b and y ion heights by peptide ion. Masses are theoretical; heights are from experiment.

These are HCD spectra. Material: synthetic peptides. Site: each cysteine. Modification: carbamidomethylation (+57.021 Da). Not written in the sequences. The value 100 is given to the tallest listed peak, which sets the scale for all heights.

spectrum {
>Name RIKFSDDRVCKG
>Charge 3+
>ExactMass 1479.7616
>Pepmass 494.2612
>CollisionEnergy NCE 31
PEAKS
204.134, 18 = y2;
270.192, 8 = b2;
273.182, 13 = b4++;
310.171, 14 = y5++;
316.698, 5 = b5++;
364.165, 6 = y3;
367.684, 100 = y6++;
398.287, 26 = b3;
509.775, 41 = b8++;
559.309, 15 = b9++;
606.296, 5 = y10++;
639.325, 46 = b10++;
747.415, 89 = b6;
849.388, 6 = y7;
936.420, 18 = y8;
1083.489, 6 = y9
}

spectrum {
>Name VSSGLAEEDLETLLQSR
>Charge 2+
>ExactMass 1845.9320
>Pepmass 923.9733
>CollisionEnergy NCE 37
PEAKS
175.119, 37 = y1;
187.108, 16 = b2;
262.151, 30 = y2;
331.161, 6 = b4;
390.210, 30 = y3;
503.294, 39 = y4;
616.378, 16 = y5;
717.425, 53 = y6;
846.468, 51 = y7;
959.552, 68 = y8;
1074.579, 51 = y9;
1203.622, 68 = y10;
1332.664, 84 = y11;
1403.701, 100 = y12
}

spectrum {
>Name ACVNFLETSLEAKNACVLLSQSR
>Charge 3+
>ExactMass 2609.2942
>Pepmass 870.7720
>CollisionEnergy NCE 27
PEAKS
175.119, 2 = y1;
232.075, 75 = b2;
262.151, 3 = y2;
331.143, 23 = b3;
390.210, 4 = y3;
445.186, 13 = b4;
477.242, 20 = y4;
481.758, 2 = y8++;
590.326, 19 = y5;
592.255, 18 = b5;
638.346, 8 = y11++;
673.864, 11 = y12++;
703.410, 25 = y6;
705.339, 8 = b6;
738.385, 11 = y13++;
789.385, 3 = b14++;
794.927, 9 = y14++;
802.478, 12 = y7;
824.904, 4 = b15++;
834.381, 6 = b7;
838.443, 21 = y15++;
888.967, 41 = y16++;
904.919, 1 = b16++;
935.429, 3 = b8;
953.489, 66 = y17++;
962.509, 18 = y8;
1010.031, 90 = y18++;
1022.461, 1 = b9;
1033.546, 9 = y9;
1083.565, 51 = y19++;
1135.545, 1 = b10;
1140.586, 100 = y20++;
1147.589, 15 = y10;
1190.120, 84 = y21++;
1264.588, 2 = b11;
1335.625, 2 = b12;
1346.721, 6 = y12;
1475.763, 5 = y13;
1577.763, 1 = b14;
1588.848, 1 = y14
}

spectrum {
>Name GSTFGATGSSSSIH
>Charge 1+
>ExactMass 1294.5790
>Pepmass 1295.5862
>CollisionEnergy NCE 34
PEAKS
156.077, 100 = y1;
269.161, 19 = y2;
356.193, 16 = y3;
443.225, 21 = y4;
530.257, 17 = y5;
617.289, 10 = y6;
674.310, 28 = y7;
775.358, 28 = y8;
903.417, 14 = y10
}

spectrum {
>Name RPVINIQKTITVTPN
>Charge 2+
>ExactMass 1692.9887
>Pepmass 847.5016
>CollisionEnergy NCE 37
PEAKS
133.061, 16 = y1;
230.114, 100 = y2;
331.161, 19 = y3;
525.825, 16 = b9++;
580.357, 18 = b5;
693.441, 17 = b6;
821.499, 50 = b7;
949.594, 13 = b8;
1050.642, 9 = b9;
1363.842, 9 = b12
}

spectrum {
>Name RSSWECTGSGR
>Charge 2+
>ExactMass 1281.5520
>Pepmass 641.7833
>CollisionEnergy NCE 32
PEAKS
175.119, 76 = y1;
244.140, 13 = b2;
331.172, 13 = b3;
376.194, 12 = y4;
477.242, 20 = y5;
637.272, 64 = y6;
646.294, 79 = b5;
806.325, 27 = b6;
907.373, 39 = b7;
952.394, 28 = y8;
964.394, 27 = b8;
1039.426, 36 = y9;
1051.426, 50 = b9;
1108.448, 50 = b10;
1126.458, 100 = y10
}

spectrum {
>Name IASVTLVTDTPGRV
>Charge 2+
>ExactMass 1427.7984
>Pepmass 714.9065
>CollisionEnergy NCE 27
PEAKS
185.128, 24 = b2;
272.160, 21 = b3;
274.187, 1 = y2;
331.209, 2 = y3;
371.229, 6 = b4;
422.730, 1 = y8++;
428.262, 33 = y4;
472.277, 17 = b5;
479.272, 1 = y9++;
529.309, 33 = y5;
529.796, 2 = y10++;
579.330, 1 = y11++;
585.361, 12 = b6;
622.846, 1 = y12++;
644.336, 28 = y6;
656.367, 1 = b13++;
684.429, 6 = b7;
745.384, 100 = y7;
785.477, 1 = b8;
844.452, 88 = y8;
900.504, 2 = b9;
957.536, 42 = y9;
1001.551, 2 = b10;
1058.584, 68 = y10;
1157.652, 8 = y11;
1244.684, 18 = y12;
1315.722, 4 = y13
}

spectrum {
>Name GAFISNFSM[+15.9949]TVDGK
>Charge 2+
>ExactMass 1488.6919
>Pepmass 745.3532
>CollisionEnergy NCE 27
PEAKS
129.066, 1 = b2;
147.113, 4 = y1;
204.134, 12 = y2;
276.134, 76 = b3;
319.161, 19 = y3;
389.218, 10 = b4;
418.230, 5 = y4;
476.250, 5 = b5;
507.732, 2 = y9++;
519.277, 8 = y5;
551.248, 3 = y10++;
607.790, 9 = y11++;
681.324, 7 = y12++;
737.362, 6 = b7;
753.345, 32 = y7;
900.413, 21 = y8;
1014.456, 31 = y9;
1101.488, 100 = y10;
1214.572, 17 = y11;
1286.572, 1 = b12
}

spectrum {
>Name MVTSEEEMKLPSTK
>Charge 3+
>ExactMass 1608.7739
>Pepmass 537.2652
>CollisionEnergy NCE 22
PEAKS
147.113, 1 = y1;
231.116, 16 = b2;
248.160, 1 = y2;
332.164, 1 = b3;
402.736, 1 = y7++;
419.196, 1 = b4;
432.245, 2 = y4;
467.257, 1 = y8++;
531.779, 2 = y9++;
545.329, 1 = y5;
589.775, 1 = b10++;
596.300, 2 = y10++;
639.816, 7 = y11++;
673.424, 1 = y6;
690.340, 100 = y12++;
739.874, 18 = y13++;
804.465, 1 = y7;
806.324, 1 = b7;
933.507, 1 = y8;
1062.550, 1 = y9
}

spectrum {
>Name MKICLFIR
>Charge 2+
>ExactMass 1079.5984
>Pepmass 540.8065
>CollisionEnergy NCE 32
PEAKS
175.119, 13 = y1;
260.143, 22 = b2;
288.203, 3 = y2;
354.697, 1 = y5++;
373.227, 15 = b3;
411.239, 1 = y6++;
435.271, 7 = y3;
475.286, 30 = y7++;
533.257, 1 = b4;
548.355, 12 = y4;
646.341, 1 = b5;
708.386, 63 = y5;
793.410, 1 = b6;
821.470, 100 = y6;
949.565, 12 = y7
}

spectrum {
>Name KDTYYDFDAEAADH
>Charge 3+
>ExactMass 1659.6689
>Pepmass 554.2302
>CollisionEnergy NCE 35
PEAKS
156.077, 100 = y1;
173.092, 10 = b3++;
207.093, 2 = y4++;
244.129, 19 = b2;
271.104, 50 = y2;
307.132, 1 = y6++;
342.141, 33 = y3;
345.177, 8 = b3;
393.669, 1 = b6++;
413.178, 63 = y4;
508.240, 21 = b4;
542.221, 28 = y5;
577.225, 3 = y10++;
613.258, 29 = y6;
671.304, 12 = b5;
728.285, 19 = y7;
786.330, 50 = b6;
875.353, 2 = y8;
933.399, 4 = b7;
990.380, 1 = y9;
1048.426, 14 = b8;
1119.463, 2 = b9
}

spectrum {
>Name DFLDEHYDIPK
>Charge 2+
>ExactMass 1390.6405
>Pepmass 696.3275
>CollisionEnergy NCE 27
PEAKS
147.113, 9 = y1;
244.166, 100 = y2;
263.103, 44 = b2;
318.174, 2 = y5++;
357.250, 19 = y3;
376.187, 10 = b3;
451.224, 6 = y7++;
472.277, 7 = y4;
491.214, 6 = b4;
508.738, 15 = y8++;
565.280, 34 = y9++;
620.256, 2 = b5;
623.275, 2 = b10++;
635.340, 12 = y5;
638.814, 24 = y10++;
757.315, 10 = b6;
772.399, 16 = y6;
901.441, 11 = y7;
920.378, 9 = b7;
1016.468, 31 = y8;
1035.405, 43 = b8;
1129.552, 16 = y9;
1148.490, 53 = b9;
1245.542, 2 = b10
}

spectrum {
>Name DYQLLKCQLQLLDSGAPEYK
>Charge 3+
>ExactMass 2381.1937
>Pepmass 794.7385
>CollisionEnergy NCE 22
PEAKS
147.113, 2 = y1;
279.098, 3 = b2;
310.176, 9 = y2;
407.156, 18 = b3;
439.219, 3 = y3;
490.240, 3 = y9++;
520.240, 22 = b4;
525.258, 9 = b8++;
536.271, 43 = y4;
546.782, 5 = y10++;
581.800, 23 = b9++;
607.309, 8 = y5;
610.812, 7 = y11++;
633.324, 21 = b5;
645.829, 76 = b10++;
664.330, 34 = y6;
667.354, 2 = y12++;
702.371, 89 = b11++;
751.362, 34 = y7;
758.913, 22 = b12++;
761.419, 3 = b6;
811.398, 3 = y14++;
816.427, 9 = b13++;
859.943, 10 = b14++;
866.389, 100 = y8;
875.446, 13 = y15++;
923.972, 10 = b16++;
931.988, 11 = y16++;
979.473, 54 = y9;
988.530, 12 = y17++;
1049.508, 15 = b8;
1052.559, 6 = y18++;
1092.557, 31 = y10;
1162.593, 16 = b9;
1220.616, 12 = y11;
1290.651, 14 = b10;
1333.700, 2 = y12;
1403.735, 7 = b11
}